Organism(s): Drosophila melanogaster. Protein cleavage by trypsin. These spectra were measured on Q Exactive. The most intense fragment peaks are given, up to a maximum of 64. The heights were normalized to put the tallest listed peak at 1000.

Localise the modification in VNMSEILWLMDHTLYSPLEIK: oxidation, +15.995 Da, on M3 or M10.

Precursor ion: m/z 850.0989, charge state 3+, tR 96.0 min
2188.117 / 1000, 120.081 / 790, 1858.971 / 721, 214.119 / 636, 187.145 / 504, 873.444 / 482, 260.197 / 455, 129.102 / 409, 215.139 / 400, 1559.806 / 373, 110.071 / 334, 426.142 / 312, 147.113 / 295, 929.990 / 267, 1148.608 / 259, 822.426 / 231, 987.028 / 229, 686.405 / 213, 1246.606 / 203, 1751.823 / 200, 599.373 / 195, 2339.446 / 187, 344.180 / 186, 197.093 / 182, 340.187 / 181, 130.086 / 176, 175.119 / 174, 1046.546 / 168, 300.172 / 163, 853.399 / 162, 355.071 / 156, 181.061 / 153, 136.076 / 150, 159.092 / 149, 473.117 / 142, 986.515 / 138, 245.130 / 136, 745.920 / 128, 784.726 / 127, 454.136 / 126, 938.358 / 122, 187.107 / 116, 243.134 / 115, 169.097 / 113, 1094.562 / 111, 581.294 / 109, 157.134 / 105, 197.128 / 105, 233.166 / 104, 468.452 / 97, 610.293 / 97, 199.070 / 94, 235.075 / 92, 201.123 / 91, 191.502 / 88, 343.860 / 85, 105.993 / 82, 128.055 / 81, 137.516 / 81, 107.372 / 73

The site is M3: VNM[Oxidation]SEILWLMDHTLYSPLEIK. With the modification on M3 there is a fit to y14++ at 873.444, y15+ at 1858.971 and y18+ at 2188.117; with it on M10 there is not.

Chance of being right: 0.99
Fragment assignments:
- Imm-H, 110.071
- y1-H2O+, 129.102
- y1-NH3+, 130.086
- Imm-Y, 136.076
- y1+, 147.113
- Imm-W, 159.092
- int TL-CO, 187.145
- b2-NH3+, 197.093
- int TL-H2O, 197.128
- b2+, 214.119
- int TL, 215.139
- int M[Oxidation]S, 235.075
- int EI, 243.134
- int LM, 245.130
- y2+, 260.197
- int PLE, 340.187
- y5+, 599.373
- y6+, 686.405
- y14++, 873.444
- y15++, 929.990
- y16++, 986.515
- y18++, 1094.562
- y13+, 1559.806
- y15+, 1858.971
- y18+, 2188.117